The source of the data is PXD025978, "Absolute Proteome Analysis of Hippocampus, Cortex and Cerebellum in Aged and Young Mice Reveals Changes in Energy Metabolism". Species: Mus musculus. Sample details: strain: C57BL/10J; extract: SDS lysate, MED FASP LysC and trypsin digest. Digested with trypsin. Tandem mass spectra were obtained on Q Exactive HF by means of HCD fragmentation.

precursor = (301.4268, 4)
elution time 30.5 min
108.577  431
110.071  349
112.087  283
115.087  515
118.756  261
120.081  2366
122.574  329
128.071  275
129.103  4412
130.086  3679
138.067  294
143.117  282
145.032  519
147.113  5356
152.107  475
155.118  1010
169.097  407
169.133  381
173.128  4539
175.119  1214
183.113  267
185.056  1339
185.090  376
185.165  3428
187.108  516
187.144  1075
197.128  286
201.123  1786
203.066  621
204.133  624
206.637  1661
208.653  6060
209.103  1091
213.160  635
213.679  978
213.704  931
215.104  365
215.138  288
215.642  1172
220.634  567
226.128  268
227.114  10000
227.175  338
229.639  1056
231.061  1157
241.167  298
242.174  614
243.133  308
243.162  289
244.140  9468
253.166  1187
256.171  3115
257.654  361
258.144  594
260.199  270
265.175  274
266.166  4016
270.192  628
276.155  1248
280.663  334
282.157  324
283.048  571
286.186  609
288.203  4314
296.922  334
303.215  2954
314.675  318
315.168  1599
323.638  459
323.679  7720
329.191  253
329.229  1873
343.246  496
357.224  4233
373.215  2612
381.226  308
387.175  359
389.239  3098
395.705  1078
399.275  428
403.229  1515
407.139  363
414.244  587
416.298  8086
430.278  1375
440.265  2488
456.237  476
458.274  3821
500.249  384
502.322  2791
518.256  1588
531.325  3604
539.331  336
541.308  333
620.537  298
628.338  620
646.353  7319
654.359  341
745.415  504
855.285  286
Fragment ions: 112.09 -> imm. R-NH3, 122.57 -> b2++, 129.10 -> y1-H2O, 130.09 -> y1-NH3, 147.11 -> y1, 173.13 -> internal TV-CO, 183.11 -> internal TV-H2O, 187.11 -> internal VD-CO, 187.14 -> internal LT-CO, 197.13 -> internal LT-H2O, 201.12 -> internal TV, 203.07 -> internal DD-CO, 208.65 -> y3++, 215.10 -> internal VD, 215.14 -> internal LT, 220.63 -> b4-H2O++, 226.13 -> b2-H2O, 227.11 -> b2-NH3, 229.64 -> b4++, 231.06 -> internal DD, 244.14 -> b2, 257.65 -> y4-NH3++, 266.17 -> y4++, 270.19 -> internal RL, 286.19 -> y2-NH3, 296.92 -> precursor-H2O++++, 303.22 -> y2, 314.68 -> y5-H2O++, 315.17 -> y5-NH3++, 323.68 -> y5++, 329.23 -> a3, 357.22 -> b3, 373.22 -> y6++, 399.28 -> y3-NH3, 416.30 -> y3, 430.28 -> a4, 440.27 -> b4-H2O, 458.27 -> b4, 500.25 -> internal DDIR, 531.33 -> y4, 539.33 -> b5-H2O, 628.34 -> y5-H2O, 646.35 -> y5, 654.36 -> b6-H2O, 745.42 -> y6
Proposed sequence: SRLTVDDIRK
Confidence in the match: 99%
PTMs: none | Elemental formula: C50H91N17O17 | Calculated monoisotopic mass: 1201.6779 Da | Precursor error: +0.2 ppm | Intensity explained: 69%